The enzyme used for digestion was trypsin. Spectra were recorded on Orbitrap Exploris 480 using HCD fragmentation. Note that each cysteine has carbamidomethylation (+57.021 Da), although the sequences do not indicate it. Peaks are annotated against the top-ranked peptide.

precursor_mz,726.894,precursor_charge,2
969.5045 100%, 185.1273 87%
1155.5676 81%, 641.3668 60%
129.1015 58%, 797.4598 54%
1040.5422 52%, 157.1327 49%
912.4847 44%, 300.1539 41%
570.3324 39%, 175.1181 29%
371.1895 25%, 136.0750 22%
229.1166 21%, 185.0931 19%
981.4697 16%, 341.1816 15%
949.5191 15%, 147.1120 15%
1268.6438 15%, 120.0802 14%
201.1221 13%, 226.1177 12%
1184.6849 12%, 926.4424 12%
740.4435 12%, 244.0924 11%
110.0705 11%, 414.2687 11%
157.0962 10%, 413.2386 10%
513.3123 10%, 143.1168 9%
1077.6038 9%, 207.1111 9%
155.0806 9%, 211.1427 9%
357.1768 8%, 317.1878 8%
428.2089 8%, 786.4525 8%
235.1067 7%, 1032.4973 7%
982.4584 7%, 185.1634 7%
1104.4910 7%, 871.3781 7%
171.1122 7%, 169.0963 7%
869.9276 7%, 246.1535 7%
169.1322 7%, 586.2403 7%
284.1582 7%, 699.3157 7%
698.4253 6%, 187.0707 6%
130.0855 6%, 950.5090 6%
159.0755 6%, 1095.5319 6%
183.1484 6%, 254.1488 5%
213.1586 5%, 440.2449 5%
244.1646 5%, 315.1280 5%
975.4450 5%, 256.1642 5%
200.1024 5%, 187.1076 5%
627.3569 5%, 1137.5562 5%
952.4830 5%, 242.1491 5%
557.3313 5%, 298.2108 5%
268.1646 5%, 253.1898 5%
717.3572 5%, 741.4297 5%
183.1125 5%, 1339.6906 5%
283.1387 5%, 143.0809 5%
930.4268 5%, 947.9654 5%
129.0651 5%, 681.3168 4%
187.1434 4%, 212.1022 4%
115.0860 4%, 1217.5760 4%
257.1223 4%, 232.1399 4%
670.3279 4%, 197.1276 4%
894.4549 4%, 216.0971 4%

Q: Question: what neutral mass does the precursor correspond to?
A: Subtract 1.00728 from the m/z and multiply the result by 2: 1451.773 Da.

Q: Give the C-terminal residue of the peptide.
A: Arginine, R.

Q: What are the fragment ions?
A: 175.1181 -> y1 +R, 246.1535 -> y2 +A, 317.1878 -> y3 +A, 513.3123 -> y5 +PV, 570.3324 -> y6 +G, 641.3668 -> y7 +A, 740.4435 -> y8 +V, 797.4598 -> y9 +G, 912.4847 -> y10 +N(deam), 969.5045 -> y11 +G, 1040.5422 -> y12 +A, 1155.5676 -> y13 +D, 1268.6438 -> y14 +I, 1339.6906 -> y15 +A, 185.1273 -> b2 +IA, 298.2108 -> b3 +I, 413.2386 -> b4 +D, 952.4830 -> y11-17, 1137.5562 -> y13-18, 157.1327 -> a2, 115.0860 -> AA-28 internal, 129.0651 -> AG internal, 129.1015 -> GV-28 internal, 143.0809 -> AA internal, 143.1168 -> VA-28 internal, 155.0806 -> GP internal, 157.0962 -> GV internal, 159.0755 -> DA-28 internal, 169.1322 -> PV-28 internal, 171.1122 -> VA internal, 187.0707 -> DA internal, 197.1276 -> PV internal, 201.1221 -> ID-28 internal, 226.1177 -> AGP internal, 229.1166 -> ID internal, 242.1491 -> VAA internal, 244.0924 -> DAG internal, 254.1488 -> GPV internal, 268.1646 -> PVA internal, 300.1539 -> AID internal, 357.1768 -> IDAG internal, 371.1895 -> AIDA internal

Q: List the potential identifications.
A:
* IAIDAGN(deam)GVAGPVAAR - 0.99

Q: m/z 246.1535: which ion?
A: m/z 246.1535: y2, the last 2 residues (AR), charge 1+.